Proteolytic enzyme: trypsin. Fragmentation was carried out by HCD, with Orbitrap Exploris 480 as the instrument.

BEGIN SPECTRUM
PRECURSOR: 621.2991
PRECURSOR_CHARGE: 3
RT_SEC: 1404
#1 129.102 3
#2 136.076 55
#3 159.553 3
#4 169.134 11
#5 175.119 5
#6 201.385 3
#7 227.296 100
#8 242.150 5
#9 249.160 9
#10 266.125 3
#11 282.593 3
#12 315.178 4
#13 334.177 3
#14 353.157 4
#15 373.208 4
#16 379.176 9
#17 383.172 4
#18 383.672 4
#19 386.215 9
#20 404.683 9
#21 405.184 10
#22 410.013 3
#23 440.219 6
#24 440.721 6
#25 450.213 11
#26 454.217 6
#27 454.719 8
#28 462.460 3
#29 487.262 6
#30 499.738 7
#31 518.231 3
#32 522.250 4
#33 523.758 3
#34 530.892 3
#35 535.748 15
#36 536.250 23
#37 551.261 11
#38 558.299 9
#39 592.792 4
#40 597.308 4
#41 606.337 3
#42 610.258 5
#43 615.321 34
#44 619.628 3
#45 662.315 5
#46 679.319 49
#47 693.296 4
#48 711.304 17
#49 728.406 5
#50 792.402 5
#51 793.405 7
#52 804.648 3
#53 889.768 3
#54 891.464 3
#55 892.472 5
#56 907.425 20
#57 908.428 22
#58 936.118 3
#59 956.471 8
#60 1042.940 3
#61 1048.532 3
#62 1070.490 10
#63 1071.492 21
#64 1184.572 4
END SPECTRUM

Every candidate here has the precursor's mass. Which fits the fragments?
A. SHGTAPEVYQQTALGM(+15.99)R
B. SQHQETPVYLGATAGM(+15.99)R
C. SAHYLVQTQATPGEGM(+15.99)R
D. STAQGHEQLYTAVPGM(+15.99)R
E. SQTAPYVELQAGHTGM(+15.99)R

B, which is SQHQETPVYLGATAGM(+15.99)R. The matched b and y ions number 7 for A, 14 for B, 2 for C, 3 for D and 2 for E.

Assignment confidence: 0.99
Ions assigned: [(175.12, "y1 +R"), (379.18, "y3 +GM(+15.99)"), (450.21, "y4 +A"), (551.26, "y5 +T"), (679.32, "y7 +GA"), (792.40, "y8 +L"), (353.16, "b3 +SQH"), (610.26, "b5 +QE"), (711.30, "b6 +T"), (404.68, "b7²⁺ +P"), (907.43, "b8 +V"), (454.22, "b8²⁺"), (1070.49, "b9 +Y"), (535.75, "b9²⁺"), (315.18, "y3-CH4SO"), (386.22, "y4-CH4SO"), (487.26, "y5-CH4SO"), (558.30, "y6-CH4SO"), (615.32, "y7-CH4SO"), (728.41, "y8-CH4SO"), (891.46, "y9-CH4SO"), (693.30, "b6-H2O"), (242.15, "internal LGA"), (334.18, "internal YLG"), (136.08, "imm. Y"), (908.43, "b8 iso1")]